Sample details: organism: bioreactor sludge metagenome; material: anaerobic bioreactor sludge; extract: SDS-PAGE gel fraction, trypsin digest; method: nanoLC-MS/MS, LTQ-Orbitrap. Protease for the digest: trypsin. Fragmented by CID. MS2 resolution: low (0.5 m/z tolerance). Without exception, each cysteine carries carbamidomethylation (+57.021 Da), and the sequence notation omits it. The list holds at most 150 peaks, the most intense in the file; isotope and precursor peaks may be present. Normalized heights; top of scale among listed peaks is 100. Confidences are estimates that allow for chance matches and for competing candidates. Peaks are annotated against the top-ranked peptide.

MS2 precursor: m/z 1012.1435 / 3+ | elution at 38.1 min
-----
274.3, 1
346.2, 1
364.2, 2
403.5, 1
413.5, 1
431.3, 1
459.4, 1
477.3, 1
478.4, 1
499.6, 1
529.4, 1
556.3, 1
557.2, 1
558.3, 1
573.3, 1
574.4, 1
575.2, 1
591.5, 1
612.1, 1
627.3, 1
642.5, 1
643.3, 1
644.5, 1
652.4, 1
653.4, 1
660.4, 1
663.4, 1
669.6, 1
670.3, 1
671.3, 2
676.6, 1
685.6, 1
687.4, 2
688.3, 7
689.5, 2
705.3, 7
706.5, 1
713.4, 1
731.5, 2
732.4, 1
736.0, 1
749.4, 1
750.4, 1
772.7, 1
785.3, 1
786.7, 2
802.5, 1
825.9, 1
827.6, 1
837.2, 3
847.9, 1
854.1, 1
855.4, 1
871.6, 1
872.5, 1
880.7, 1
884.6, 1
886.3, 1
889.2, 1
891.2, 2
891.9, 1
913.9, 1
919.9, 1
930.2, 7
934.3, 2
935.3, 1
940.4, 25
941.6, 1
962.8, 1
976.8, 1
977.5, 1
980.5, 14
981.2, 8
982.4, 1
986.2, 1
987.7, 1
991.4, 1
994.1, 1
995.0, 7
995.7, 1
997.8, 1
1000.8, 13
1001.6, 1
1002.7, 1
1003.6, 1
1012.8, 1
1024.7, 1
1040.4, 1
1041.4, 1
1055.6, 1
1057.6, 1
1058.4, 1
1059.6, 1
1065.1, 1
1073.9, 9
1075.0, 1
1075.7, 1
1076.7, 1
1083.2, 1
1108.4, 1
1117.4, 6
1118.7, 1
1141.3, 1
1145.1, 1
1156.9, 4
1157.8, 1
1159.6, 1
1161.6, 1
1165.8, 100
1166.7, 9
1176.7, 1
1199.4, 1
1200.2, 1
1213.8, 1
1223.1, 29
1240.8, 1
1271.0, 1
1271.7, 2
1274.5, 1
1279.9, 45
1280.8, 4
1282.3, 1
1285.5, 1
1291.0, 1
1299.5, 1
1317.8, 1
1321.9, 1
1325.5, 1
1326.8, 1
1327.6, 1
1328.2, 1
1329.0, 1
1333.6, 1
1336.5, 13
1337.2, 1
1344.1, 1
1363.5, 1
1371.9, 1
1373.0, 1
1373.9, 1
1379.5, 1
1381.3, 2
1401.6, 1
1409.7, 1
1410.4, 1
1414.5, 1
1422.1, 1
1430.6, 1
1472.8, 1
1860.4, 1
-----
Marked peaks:
b6-17 688.3
b6-17 isotope 689.5
b6 705.3
b6 isotope 706.5
y14^2 786.7
y15^2 837.2
y16^2 930.2
y24^3 940.4
y17^2 or y9-17 980.5
y18^2 1073.9
y19^2 1117.4
y20^2 1165.8
y21^2 1223.1
y22^2 1279.9
y23^2 1336.5
b24^2 1381.3
Peptide matches:
#1 TDFINNPSWTWTTTEQDIGSHSIEVR (99%)
Modified residues: none
Formula: C133H196N36O46
Monoisotopic mass: 3033.4104 Da
Error: -0.6 ppm
Intensity explained: 67%
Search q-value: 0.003
Observed mass: 3033.409 Da
Order not shown by the fragments: T1-D2, W9-T10, T13-E24, V25-R26